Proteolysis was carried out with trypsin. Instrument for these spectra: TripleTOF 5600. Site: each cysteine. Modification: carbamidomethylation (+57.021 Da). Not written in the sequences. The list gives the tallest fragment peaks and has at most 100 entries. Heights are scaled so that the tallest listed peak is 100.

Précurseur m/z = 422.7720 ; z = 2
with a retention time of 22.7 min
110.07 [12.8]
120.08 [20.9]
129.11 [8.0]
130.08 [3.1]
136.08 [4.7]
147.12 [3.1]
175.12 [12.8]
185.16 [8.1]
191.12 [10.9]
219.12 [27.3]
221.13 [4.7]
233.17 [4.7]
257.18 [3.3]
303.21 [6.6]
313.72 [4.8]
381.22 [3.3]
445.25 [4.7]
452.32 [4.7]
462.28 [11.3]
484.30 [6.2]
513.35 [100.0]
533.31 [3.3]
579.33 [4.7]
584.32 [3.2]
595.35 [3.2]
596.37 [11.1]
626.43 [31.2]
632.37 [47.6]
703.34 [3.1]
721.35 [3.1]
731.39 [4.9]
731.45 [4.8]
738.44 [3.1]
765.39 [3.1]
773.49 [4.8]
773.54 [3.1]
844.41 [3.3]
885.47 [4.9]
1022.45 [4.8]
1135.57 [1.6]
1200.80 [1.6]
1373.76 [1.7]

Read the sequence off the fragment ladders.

Precursor: m/z 422.7720; charge: 2+; neutral mass: 843.529 Da.

y ions read from the C-terminal end; the starting point is water plus a proton (19.018):
y1 175.12: +156.10 = R
y2 303.21: +128.09 = K
y4 513.35: +210.14 = a gap that could be L/I + P
y5 626.43: +113.08 = L/I
y6 773.49: +147.06 = F
MH+ - last y ion: 71.05 = A

The steps fix AFL[210.14 Da]KR, where a mass stands for residues that they leave open. Each L may be isoleucine.

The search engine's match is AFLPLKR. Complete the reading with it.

210.14: PL, 210.137 by calculation
Calculated mass 843.533 Da; observed 843.529 Da.

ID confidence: 99%
Peak identities:
- imm(F), 120.08
- y1, 175.12
- a2, 191.12
- b2, 219.12
- y4 2+, 257.18
- y2, 303.21
- y5 2+, 313.72
- int(LPLK), 452.32
- y4, 513.35
- y5, 626.43
- y6, 773.49